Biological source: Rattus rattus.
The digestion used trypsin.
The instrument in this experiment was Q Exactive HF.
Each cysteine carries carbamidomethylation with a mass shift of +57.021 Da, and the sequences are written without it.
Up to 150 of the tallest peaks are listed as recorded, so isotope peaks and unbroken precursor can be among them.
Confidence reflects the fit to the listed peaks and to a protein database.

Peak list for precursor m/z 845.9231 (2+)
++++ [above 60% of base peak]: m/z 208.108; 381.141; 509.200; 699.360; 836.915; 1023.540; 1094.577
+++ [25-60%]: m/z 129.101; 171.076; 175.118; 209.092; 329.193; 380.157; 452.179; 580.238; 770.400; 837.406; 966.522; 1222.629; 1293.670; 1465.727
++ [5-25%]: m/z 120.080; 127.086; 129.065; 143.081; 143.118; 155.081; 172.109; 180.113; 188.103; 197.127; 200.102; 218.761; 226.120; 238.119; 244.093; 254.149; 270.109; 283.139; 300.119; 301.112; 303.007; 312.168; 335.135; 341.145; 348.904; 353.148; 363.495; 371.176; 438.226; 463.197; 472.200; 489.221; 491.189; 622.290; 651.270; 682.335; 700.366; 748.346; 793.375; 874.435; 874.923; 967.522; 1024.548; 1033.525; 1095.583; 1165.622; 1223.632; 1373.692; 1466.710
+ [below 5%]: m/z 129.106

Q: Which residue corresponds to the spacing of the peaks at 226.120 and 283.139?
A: Here the gap is 57.019, a match for glycine (G) with its residue mass of 57.021.

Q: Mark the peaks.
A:
| m/z | ion |
|---|---|
| 175.118 | y1+ |
| 329.193 | y3+ |
| 489.221 | y4+ |
| 699.360 | y6+ |
| 770.400 | y7+ |
| 966.522 | y9+ |
| 1023.540 | y10+ |
| 1094.577 | y11+ |
| 1165.622 | y12+ |
| 1222.629 | y13+ |
| 1293.670 | y14+ |
| 1465.727 | y16+ |
| 226.120 | b2+ |
| 283.139 | b3+ |
| 312.168 | y3-NH3+ |
| 472.200 | y4-NH3+ |
| 682.335 | y6-NH3+ |
| 208.108 | b2-H2O+ |
| 209.092 | b2-NH3+ |
| 380.157 | b4-H2O+ |
| 381.141 | b4-NH3+ |
| 452.179 | b5-NH3+ |
| 509.200 | b6-NH3+ |
| 580.238 | b7-NH3+ |
| 651.270 | b8-NH3+ |
| 836.915 | precursor-H2O++ |
| 837.406 | precursor-NH3++ |
| 127.086 | internal-PG-CO |
| 129.065 | internal-AG |
| 143.081 | internal-AA |
| 155.081 | internal-PG |
| 197.127 | internal-PV |
| 200.102 | internal-AGA |
| 244.093 | internal-GDA |
| 254.149 | internal-GPV |
| 270.109 | internal-PGD |
| 301.112 | internal-GDAG |
| 341.145 | internal-PGDA |
| 371.176 | internal-PLC |
| 700.366 | y6+ isotope |
| 967.522 | y9+ isotope |
| 1024.548 | y10+ isotope |
| 1095.583 | y11+ isotope |
| 1223.632 | y13+ isotope |

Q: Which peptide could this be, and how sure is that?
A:
1) QPGDAGAAGPVAPLCPGR (very strong)

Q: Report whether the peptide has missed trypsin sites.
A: No missed sites.